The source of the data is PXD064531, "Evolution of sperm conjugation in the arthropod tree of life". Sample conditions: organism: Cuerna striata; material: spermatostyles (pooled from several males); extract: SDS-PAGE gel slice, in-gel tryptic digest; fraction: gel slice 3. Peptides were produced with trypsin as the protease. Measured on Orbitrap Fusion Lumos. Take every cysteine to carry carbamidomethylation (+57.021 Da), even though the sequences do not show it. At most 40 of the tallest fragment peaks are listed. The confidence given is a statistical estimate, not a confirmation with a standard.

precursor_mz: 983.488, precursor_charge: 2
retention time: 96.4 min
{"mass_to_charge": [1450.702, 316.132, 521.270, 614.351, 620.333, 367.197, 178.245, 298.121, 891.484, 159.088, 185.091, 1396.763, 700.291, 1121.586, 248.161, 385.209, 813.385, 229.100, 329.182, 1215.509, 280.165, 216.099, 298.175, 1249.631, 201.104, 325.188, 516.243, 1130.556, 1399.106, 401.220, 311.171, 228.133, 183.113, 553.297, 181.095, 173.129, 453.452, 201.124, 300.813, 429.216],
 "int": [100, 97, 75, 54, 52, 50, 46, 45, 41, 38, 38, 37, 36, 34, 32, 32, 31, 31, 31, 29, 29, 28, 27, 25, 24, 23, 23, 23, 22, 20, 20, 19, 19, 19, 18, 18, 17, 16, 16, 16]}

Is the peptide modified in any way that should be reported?
No reportable modification.

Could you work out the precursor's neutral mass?
1964.961 Da = 2 × (m/z − 1.00728).

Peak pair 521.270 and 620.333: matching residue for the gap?
Spacing 99.063 -> valine (V), residue mass 99.068.

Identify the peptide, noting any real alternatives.
MPSLSPTMTEGTIVSWTK (near certain)

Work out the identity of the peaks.
173.129 is int(SL-CO) | 183.113 is int(SL-H2O) | 185.091 is int(PS) | 201.104 is a_2 | 201.124 is int(SL) | 229.100 is b_2 | 248.161 is y_2 | 280.165 is int(PSL-H2O) | 298.121 is b_3-H2O | 298.175 is int(PSL) | 316.132 is b_3 | 385.209 is int(PSLS) | 401.220 is a_4 | 429.216 is b_4 | 516.243 is b_5 | 521.270 is y_4 | 620.333 is y_5 | 891.484 is y_8 | 1121.586 is y_10 | 1450.702 is y_13

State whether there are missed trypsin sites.
Missed cleavages: none.

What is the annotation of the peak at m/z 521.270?
The signal at m/z 521.270 is annotated y_4: the last 4 residues (SWTK), charge 1+.

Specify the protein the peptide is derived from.
Dihydrolipoamide acetyltransferase component of pyruvate dehydrogenase complex (g.37612, A0A1B6FX91, Cuerna arida), residues 247 to 264; number of other genes with the same peptide: 1.